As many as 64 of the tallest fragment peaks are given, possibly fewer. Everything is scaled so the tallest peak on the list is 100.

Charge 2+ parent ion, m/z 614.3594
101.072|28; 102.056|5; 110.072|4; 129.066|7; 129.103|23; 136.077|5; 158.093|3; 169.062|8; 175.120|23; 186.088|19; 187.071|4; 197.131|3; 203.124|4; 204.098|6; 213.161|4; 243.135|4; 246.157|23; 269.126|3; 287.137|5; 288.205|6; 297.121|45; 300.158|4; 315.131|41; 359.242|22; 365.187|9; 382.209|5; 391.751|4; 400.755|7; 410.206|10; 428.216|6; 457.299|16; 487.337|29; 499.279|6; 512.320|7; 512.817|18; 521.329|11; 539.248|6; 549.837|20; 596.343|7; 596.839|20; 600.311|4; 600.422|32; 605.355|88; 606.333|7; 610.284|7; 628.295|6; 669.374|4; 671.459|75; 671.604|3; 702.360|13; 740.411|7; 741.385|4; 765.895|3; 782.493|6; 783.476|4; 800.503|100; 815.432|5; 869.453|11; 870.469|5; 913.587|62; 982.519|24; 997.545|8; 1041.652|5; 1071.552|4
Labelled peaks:
- y1, 175.120
- y2, 288.205
- y3, 359.242
- y4, 487.337
- y5, 600.422
- y6, 671.459
- y7, 800.503
- y7++, 400.755
- y8, 913.587
- y8++, 457.299
- y9, 1041.652
- y9++, 521.329
- y10++, 549.837
- b2, 187.071
- b3, 315.131
- b4, 428.216
- b6, 628.295
- b7, 741.385
- y1-NH3, 158.093
- y7-H2O, 782.493
- y7-NH3, 783.476
- y7-H2O++, 391.751
- y9-H2O++, 512.320
- y9-NH3++, 512.817
- b2-H2O, 169.062
- b3-H2O, 297.121
- b4-H2O, 410.206
- b5-H2O, 539.248
- b6-H2O, 610.284
- a1, 102.056
- a3, 287.137
- precursor-H2O++, 605.355
- internal-GQ, 186.088
- internal-LE, 243.135
- immonium Q, 101.072
Likeliest peptide: EGQLEALKALR 99%
Modified residues: none | Chemical formula: C53H94N16O17 | Calculated mass: 1226.6983 Da | Mass error: +4.9 ppm | Intensity explained: 76% | Bonds covered: 10 of 10 | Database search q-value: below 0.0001 | Protein: methylaspartate ammonia-lyase (DEACI_0128, A0A8S0WDS4) | Position in protein: 282-292 | Measured neutral mass: 1226.704 Da
Probably mixed in: VMKEAFYIAR [z=2] - y2 246.157, y5 669.374, y6 740.411, y7 869.453, y8 997.545

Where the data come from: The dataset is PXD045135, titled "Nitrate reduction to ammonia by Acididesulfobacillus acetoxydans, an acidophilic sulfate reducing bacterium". The biological material was derived from Acididesulfobacillus acetoxydans. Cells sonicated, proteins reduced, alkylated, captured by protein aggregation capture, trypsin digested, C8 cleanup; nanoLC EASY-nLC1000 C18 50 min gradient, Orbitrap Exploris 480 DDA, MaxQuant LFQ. Sample conditions: strain: DSM 29876; material: cells; medium: anoxic basal medium with glycerol and yeast extract; time: mid-exponential phase; treatment: sulfate as electron acceptor (20 mM sulfate). The sample was digested using trypsin. Instrument: Orbitrap Exploris 480 (fragmentation by HCD).